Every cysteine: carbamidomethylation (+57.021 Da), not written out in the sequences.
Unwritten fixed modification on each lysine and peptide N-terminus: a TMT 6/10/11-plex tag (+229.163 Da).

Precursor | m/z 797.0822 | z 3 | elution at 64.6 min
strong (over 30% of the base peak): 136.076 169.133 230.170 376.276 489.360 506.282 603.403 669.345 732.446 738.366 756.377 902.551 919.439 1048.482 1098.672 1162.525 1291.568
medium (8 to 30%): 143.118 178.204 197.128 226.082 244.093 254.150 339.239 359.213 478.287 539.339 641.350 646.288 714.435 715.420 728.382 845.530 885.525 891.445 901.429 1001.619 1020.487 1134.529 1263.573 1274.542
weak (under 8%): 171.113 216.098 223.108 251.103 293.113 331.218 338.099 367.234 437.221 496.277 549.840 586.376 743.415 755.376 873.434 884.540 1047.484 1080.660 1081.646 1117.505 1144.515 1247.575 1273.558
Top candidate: EFYSYENEPVGIENLK
P(correct): 99%
Modified residues: only the fixed ones
Chemical formula: C104[13C]8H167N21[15N]2O34
Mass error: -0.3 ppm
Explained intensity: 95%
Backbone bonds with an ion: 15 of 15
Protein: Microsomal triglyceride transfer protein large subunit (Mttp, O08601)
Protein positions: 134-149
Explained peaks: 136.076: Imm-Y | 143.118: GI-CO internal | 169.133: PV-CO internal | 171.113: GI internal | 197.128: PV internal | 216.098: EN-CO internal | 223.108: YS-CO internal | 226.082: EN-H2O internal | 230.170: intact tag | 244.093: EN internal | 251.103: YS internal | 254.150: PVG internal | 293.113: YE internal | 331.218: a1 | 359.213: b1 | 367.234: PVGI internal | 376.276: y1 | 478.287: a2 | 489.360: y2 | 496.277: PVGIE internal | 506.282: b2 | 549.840: y8^2+ | 586.376: y3-NH3 | 603.403: y3 | 641.350: a3 | 669.345: b3 | 714.435: y4-H2O | 715.420: y4-NH3 | 728.382: a4 | 732.446: y4 | 738.366: b4-H2O | 756.377: b4 | 845.530: y5 | 884.540: y6-H2O | 885.525: y6-NH3 | 891.445: a5 | 901.429: b5-H2O | 902.551: y6 | 919.439: b5 | 1001.619: y7 | 1020.487: a6 | 1048.482: b6 | 1080.660: y8-H2O | 1081.646: y8-NH3 | 1098.672: y8 | 1134.529: a7 | 1144.515: b7-H2O | 1162.525: b7 | 1263.573: a8 | 1273.558: b8-H2O | 1274.542: b8-NH3 | 1291.568: b8

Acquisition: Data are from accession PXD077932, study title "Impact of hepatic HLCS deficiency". Sample origin: Mus musculus. Recorded for this sample: run type: fraction series; material: liver; genotype: Hlcs floxed; time: 24 h fasted; tmt mix: eGFP-injected control and iCre-injected Hlcs liver knockout; fraction: 13. Digestion enzyme: trypsin. Setup: Orbitrap Fusion Lumos, HCD.